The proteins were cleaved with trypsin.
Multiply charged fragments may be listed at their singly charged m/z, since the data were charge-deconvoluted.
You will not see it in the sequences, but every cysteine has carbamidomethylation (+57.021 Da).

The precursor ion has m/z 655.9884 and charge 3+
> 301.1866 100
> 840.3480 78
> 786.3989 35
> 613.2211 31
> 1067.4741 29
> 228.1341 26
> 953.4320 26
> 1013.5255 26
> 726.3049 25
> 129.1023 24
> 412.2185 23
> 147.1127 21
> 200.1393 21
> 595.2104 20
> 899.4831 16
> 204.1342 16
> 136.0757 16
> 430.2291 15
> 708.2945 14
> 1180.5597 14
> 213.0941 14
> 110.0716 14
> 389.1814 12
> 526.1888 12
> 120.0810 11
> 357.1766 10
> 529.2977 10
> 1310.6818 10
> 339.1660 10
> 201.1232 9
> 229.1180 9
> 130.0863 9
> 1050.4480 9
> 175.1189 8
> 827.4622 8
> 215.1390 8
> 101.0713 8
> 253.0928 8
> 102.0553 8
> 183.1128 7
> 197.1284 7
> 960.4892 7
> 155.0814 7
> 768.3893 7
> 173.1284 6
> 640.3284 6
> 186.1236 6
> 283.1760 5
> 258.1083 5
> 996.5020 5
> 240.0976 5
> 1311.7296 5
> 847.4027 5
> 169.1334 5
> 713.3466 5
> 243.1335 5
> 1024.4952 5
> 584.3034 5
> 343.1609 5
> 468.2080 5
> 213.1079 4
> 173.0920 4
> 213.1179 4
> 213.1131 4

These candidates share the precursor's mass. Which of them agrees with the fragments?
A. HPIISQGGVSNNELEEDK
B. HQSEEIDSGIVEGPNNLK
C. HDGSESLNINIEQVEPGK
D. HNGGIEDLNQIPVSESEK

HDGSESLNINIEQVEPGK (C). How many b and y ions match? 1 for A, 1 for B, 16 for C and 1 for D.

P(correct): 0.99
Ions assigned: 101.07 Q immonium, 102.06 E immonium, 110.07 H immonium, 129.10 y1-H2O, 130.09 y1-NH3, 147.11 y1, 155.08 int PG, 173.13 int SL-CO, 183.11 int SL-H2O, 186.12 y2-H2O, 200.14 int LN-CO, 201.12 int SL, 204.13 y2, 215.14 int IE-CO, 228.13 int LN, 229.12 int VE, 240.10 int EQ-H2O, 243.13 int IE, 253.09 b2, 258.11 int EQ, 283.18 y3-H2O, 301.19 y3, 339.17 int NIE-H2O, 357.18 int NIE, 412.22 y4-H2O, 430.23 y4, 526.19 b5, 529.30 y5, 595.21 b6-H2O, 613.22 b6, 640.33 y6-NH3, 708.29 b7-H2O, 726.30 b7, 768.39 y7-H2O, 786.40 y7, 840.35 b8, 899.48 y8, 953.43 b9, 996.50 y9-NH3, 1013.53 y9, 1050.45 b10-NH3, 1067.47 b10, 1180.56 b11